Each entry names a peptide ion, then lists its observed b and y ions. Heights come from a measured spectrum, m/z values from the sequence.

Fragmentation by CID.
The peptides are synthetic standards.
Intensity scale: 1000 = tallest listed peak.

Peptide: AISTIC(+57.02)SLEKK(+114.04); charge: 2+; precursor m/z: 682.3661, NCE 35
• 261.156; 170 [y1]
• 272.160; 30 [b3]
• 373.208; 70 [b4]
• 389.251; 240 [y2]
• 439.724; 30 [y6(2+)]
• 486.292; 70 [b5]
• 496.266; 60 [y7(2+)]
• 518.293; 210 [y3]
• 546.790; 70 [y8(2+)]
• 552.292; 10 [b10(2+)]
• 590.306; 700 [y9(2+)]
• 631.377; 140 [y4]
• 646.323; 50 [b6]
• 646.848; 60 [y10(2+)]
• 718.409; 330 [y5]
• 733.355; 30 [b7]
• 846.439; 30 [b8]
• 878.440; 1000 [y6]
• 975.482; 100 [b9]
• 991.524; 190 [y7]
• 1092.572; 90 [y8]
• 1103.577; 80 [b10]
• 1179.604; 170 [y9]

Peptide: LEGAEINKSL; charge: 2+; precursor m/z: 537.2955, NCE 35
• 219.134; 76 [y2]
• 243.134; 239 [b2]
• 287.682; 33 [y5(2+)]
• 300.155; 54 [b3]
• 347.229; 54 [y3]
• 352.203; 22 [y6(2+)]
• 371.193; 87 [b4]
• 416.232; 43 [y8(2+)]
• 428.232; 65 [b8(2+)]
• 461.272; 163 [y4]
• 471.748; 250 [b9(2+)]
• 480.753; 141 [y9(2+)]
• 500.235; 217 [b5]
• 574.356; 207 [y5]
• 613.319; 1000 [b6]
• 703.398; 293 [y6]
• 727.362; 130 [b7]
• 774.436; 54 [y7]
• 831.457; 663 [y8]
• 855.457; 196 [b8]
• 942.489; 174 [b9]
• 960.500; 33 [y9]

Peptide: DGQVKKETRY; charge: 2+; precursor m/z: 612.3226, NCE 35
• 301.114; 110 [b3]
• 338.182; 10 [y2]
• 400.183; 40 [b4]
• 412.735; 20 [y6(2+)]
• 439.230; 240 [y3]
• 462.269; 50 [y7(2+)]
• 521.786; 190 [b9(2+)]
• 526.298; 20 [y8(2+)]
• 554.809; 1000 [y9(2+)]
• 568.273; 110 [y4]
• 656.373; 20 [b6]
• 696.367; 280 [y5]
• 785.415; 110 [b7]
• 824.462; 180 [y6]
• 923.531; 60 [y7]

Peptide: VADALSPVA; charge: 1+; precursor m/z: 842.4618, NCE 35
• 286.176; 110 [y3]
• 357.177; 30 [b4]
• 373.208; 400 [y4]
• 470.261; 160 [b5]
• 486.292; 70 [y5]
• 557.329; 1000 [y6]
• 654.346; 160 [b7]
• 672.356; 70 [y7]
• 753.414; 900 [b8]

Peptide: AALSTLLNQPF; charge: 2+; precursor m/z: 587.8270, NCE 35
• 256.166; 60 [b3]
• 263.139; 720 [y2]
• 343.198; 90 [b4]
• 391.198; 350 [y3]
• 444.245; 100 [b5]
• 505.241; 830 [y4]
• 557.329; 860 [b6]
• 618.325; 580 [y5]
• 670.413; 610 [b7]
• 731.409; 330 [y6]
• 784.456; 270 [b8]
• 832.456; 190 [y7]
• 912.515; 1000 [b9]
• 919.488; 170 [y8]
• 1009.568; 10 [b10]
• 1032.572; 20 [y9]

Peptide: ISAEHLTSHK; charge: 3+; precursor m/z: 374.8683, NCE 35
• 147.113; 10 [y1]
• 201.123; 100 [b2]
• 272.160; 20 [b3]
• 293.171; 10 [y5(2+)]
• 326.177; 10 [b6(2+)]
• 361.701; 20 [y6(2+)]
• 426.222; 20 [y7(2+)]
• 461.741; 520 [y8(2+)]
• 472.251; 20 [y4]
• 488.746; 40 [b9(2+)]
• 505.257; 1000 [y9(2+)]
• 538.262; 20 [b5]

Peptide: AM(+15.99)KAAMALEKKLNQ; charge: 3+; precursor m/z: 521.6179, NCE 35
• 219.080; 69 [b2]
• 261.119; 34 [y2]
• 315.700; 69 [y5(2+)]
• 380.222; 34 [y6(2+)]
• 402.709; 69 [b8(2+)]
• 436.764; 103 [y7(2+)]
• 467.230; 69 [b9(2+)]
• 472.282; 103 [y8(2+)]
• 489.249; 345 [b5]
• 502.298; 103 [y4]
• 537.802; 34 [y9(2+)]
• 573.321; 172 [y10(2+)]
• 595.325; 69 [b11(2+)]
• 608.840; 552 [y11(2+)]
• 620.289; 69 [b6]
• 630.393; 138 [y5]
• 651.867; 69 [b12(2+)]
• 672.887; 1000 [y12(2+)]
• 691.327; 138 [b7]
• 708.889; 276 [b13(2+)]
• 759.436; 138 [y6]
• 804.411; 34 [b8]
• 872.520; 34 [y7]

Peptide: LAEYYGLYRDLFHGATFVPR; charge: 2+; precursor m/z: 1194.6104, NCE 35
• 371.240; 20 [y3]
• 477.234; 10 [b4]
• 518.309; 30 [y4]
• 572.817; 10 [y10(2+)]
• 619.356; 40 [y5]
• 679.343; 10 [b11(2+)]
• 690.393; 40 [y6]
• 697.319; 10 [b6]
• 708.381; 20 [y12(2+)]
• 747.415; 160 [y7]
• 789.912; 30 [y13(2+)]
• 810.403; 30 [b7]
• 821.407; 30 [b13(2+)]
• 846.454; 50 [y14(2+)]
• 849.917; 100 [b14(2+)]
• 874.965; 30 [y15(2+)]
• 884.474; 160 [y8]
• 885.436; 180 [b15(2+)]
• 935.960; 80 [b16(2+)]
• 956.497; 70 [y16(2+)]
• 973.467; 40 [b8]
• 1009.494; 100 [b17(2+)]
• 1031.542; 130 [y9]
• 1038.029; 1000 [y17(2+)]
• 1059.028; 60 [b18(2+)]
• 1102.550; 60 [y18(2+)]
• 1107.555; 20 [b19(2+)]
• 1129.568; 150 [b9]
• 1144.626; 700 [y10]
• 1244.595; 600 [b10]
• 1259.653; 210 [y11]
• 1357.679; 60 [b11]
• 1504.747; 130 [b12]
• 1641.806; 80 [b13]
• 1698.828; 30 [b14]
• 1769.865; 20 [b15]
• 1870.912; 10 [b16]